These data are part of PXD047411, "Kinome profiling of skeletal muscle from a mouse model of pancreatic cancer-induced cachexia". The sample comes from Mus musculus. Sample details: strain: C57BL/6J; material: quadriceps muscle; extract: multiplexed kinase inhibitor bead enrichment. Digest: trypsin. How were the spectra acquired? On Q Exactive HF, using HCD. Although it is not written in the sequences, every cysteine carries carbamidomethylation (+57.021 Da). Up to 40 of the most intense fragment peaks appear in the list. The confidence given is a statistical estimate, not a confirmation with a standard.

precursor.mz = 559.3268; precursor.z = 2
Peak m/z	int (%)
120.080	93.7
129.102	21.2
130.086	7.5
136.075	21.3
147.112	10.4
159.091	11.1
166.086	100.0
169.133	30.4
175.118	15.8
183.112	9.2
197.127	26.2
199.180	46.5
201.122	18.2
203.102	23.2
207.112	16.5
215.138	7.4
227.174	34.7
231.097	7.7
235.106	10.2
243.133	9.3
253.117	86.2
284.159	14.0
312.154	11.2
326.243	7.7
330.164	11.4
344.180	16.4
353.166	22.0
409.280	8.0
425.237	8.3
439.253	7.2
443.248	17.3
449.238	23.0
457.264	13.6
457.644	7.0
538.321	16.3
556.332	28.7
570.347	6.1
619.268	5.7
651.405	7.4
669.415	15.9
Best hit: LIVTELPVSF (confidence 0.99)
Molecular formula: C54H88N10O15; Calculated monoisotopic mass: 1116.6431 Da; Precursor mass error: -3.6 ppm; Share of listed intensity explained: 80%; Bond coverage: 6 of 9; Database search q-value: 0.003; From protein: Obscurin (Obscn, A2AAJ9); Taxon: Mus musculus; Cleavage: one end was not made by the enzyme; Order not shown by the fragments: T4-E5, P7-V8
Peak assignments: 120.080 immonium F; 166.086 y1; 169.133 internal-PV-CO; 183.112 internal-VT-H2O; 197.127 internal-PV; 199.180 a2; 201.122 internal-VT; 203.102 internal-TE-CO; 215.138 internal-EL-CO; 227.174 b2; 231.097 internal-TE; 235.106 y2-H2O; 243.133 internal-EL; 253.117 y2; 284.159 internal-PVS; 312.154 internal-VTE-H2O; 326.243 b3; 330.164 internal-VTE; 344.180 internal-TEL; 409.280 b4-H2O; 439.253 internal-ELPV; 443.248 internal-IVTE; 449.238 y4; 538.321 b5-H2O; 556.332 b5; 651.405 b6-H2O; 669.415 b6